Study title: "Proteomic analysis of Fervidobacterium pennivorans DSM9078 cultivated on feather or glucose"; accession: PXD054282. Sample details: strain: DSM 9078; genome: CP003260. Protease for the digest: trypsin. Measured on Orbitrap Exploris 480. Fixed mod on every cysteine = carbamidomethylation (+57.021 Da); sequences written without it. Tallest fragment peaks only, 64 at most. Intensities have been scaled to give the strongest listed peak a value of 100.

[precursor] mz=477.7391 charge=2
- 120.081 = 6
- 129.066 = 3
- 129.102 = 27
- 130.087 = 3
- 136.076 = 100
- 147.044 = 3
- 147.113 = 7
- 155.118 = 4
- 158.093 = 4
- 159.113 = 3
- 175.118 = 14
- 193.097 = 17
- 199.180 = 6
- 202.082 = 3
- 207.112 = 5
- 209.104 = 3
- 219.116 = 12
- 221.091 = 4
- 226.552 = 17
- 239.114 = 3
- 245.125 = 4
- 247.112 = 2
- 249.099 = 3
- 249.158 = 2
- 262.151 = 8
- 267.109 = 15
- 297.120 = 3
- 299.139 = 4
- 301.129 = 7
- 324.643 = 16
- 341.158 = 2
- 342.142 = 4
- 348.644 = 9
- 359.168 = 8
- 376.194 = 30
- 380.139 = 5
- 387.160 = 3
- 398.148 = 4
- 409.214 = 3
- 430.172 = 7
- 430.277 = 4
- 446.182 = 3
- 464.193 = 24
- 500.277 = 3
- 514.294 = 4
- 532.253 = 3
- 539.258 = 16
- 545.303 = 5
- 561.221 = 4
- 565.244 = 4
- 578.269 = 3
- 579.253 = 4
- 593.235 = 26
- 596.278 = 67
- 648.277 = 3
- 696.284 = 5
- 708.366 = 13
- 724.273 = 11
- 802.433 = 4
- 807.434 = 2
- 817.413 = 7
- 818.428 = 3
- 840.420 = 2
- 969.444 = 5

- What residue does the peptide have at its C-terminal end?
  Arginine, R.

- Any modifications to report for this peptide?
  Yes. What should be reported: oxidation on M1.

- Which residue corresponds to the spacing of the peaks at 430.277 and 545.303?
  A residue mass of 115.027, that of aspartate (D), matches the observed gap of 115.026.

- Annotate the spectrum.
  175.118 (y1) | 430.277 (y4) | 545.303 (y5) | 708.366 (y6) | 807.434 (y7) | 247.112 (b2) | 158.093 (y1-NH3) | 219.116 (a2) | 136.076 (Imm-Y)

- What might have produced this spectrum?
  M(ox)VYDAIAR, 0.99
Likely interfering peptide: YYHEMIGYNSR/3 at m/z 478.22, with 262.151 (y2) | 376.194 (y3) | 464.193 (b3) | 539.258 (y4) | 593.235 (b4) | 596.278 (y5) | 724.273 (b5) | 969.444 (y8)